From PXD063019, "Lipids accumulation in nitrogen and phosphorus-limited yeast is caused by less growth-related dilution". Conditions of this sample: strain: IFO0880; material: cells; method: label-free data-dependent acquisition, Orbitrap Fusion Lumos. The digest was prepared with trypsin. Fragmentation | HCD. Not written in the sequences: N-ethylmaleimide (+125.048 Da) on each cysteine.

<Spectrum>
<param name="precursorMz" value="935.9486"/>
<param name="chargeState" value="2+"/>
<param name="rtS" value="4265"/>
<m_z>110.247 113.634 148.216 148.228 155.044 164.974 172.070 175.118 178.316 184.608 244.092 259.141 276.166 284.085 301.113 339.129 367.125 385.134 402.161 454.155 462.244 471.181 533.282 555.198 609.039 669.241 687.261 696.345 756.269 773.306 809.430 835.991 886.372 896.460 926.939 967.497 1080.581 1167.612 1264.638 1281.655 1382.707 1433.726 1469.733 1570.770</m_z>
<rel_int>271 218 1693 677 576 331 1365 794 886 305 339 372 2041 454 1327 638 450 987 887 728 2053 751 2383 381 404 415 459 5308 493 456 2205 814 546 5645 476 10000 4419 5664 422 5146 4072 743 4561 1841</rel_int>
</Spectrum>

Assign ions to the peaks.
175.118 is y1 +R | 276.166 is y2 +T | 462.244 is y3 +W | 533.282 is y4 +A | 696.345 is y5 +Y | 809.430 is y6 +I | 896.460 is y7 +S | 967.497 is y8 +A | 1080.581 is y9 +I | 1167.612 is y10 +S | 1281.655 is y11 +N | 1382.707 is y12 +T | 1469.733 is y13 +S | 1570.770 is y14 +T | 172.070 is b2 +GN | 301.113 is b3 +E | 402.161 is b4 +T | 259.141 is y2-NH3 | 1264.638 is y11-NH3 | 155.044 is b2-NH3 | 284.085 is b3-NH3 | 385.134 is b4-NH3 | 471.181 is b5-H2O | 687.261 is b7-NH3 | 773.306 is b8-H2O | 926.939 is parent-H2O^2+ | 244.092 is internal NE

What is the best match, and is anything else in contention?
{"GNETSTNSIASIYAWTR": 0.99}

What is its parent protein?
isocitrate dehydrogenase (NADP(+)) (Rt10032_c14g5356, A0A511KLT1, Rhodotorula toruloides), residues 428 to 444 (not unique: other genes encoding it, 3).

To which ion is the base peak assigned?
The signal at m/z 967.497 is annotated y8: the last 8 residues (ASIYAWTR), charge 1+.

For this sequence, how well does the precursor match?
-1.6 ppm, based on a calculated m/z of 935.9501.